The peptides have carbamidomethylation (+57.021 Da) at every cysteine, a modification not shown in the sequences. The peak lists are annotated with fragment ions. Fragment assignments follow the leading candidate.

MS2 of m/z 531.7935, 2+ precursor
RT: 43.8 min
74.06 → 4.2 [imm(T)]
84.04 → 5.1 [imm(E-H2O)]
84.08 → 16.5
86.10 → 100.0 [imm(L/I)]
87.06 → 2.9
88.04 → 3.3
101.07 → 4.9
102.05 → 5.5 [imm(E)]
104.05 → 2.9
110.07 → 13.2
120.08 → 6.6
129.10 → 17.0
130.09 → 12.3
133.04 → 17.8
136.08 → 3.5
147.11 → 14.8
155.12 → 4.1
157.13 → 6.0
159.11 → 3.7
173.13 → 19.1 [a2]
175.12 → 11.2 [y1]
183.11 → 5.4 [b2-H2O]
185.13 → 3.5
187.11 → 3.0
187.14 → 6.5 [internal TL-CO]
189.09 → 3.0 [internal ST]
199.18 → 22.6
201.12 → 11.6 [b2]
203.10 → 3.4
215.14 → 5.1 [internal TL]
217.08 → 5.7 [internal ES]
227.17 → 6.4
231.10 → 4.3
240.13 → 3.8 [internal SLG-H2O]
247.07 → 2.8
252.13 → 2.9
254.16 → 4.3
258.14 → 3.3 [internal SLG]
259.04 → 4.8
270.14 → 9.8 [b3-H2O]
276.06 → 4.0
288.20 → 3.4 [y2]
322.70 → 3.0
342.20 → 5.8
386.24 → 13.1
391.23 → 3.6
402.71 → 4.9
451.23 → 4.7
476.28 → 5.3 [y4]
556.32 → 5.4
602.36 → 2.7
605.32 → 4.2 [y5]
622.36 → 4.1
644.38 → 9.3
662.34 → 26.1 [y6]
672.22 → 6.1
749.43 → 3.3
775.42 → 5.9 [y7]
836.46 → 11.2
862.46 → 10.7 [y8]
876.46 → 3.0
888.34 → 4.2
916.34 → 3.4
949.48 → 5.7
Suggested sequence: LSSLGESTLR [99%]
Modifications: none; Elemental formula: C44H79N13O17; Theoretical neutral mass: 1061.5717 Da; Precursor mass error: +0.7 ppm; Matched intensity: 47%; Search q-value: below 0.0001; Organism: Sparus aurata; Measured neutral mass: 1061.572 Da; Residues the ladder does not order: L1-S2, S7-T8

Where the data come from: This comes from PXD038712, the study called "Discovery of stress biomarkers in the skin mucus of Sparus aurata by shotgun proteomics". Organism of origin: Sparus aurata. Experimental condition: material: skin mucus; treatment: repeated net-handling. Digestion enzyme: trypsin. Note that the instrument was Q Exactive.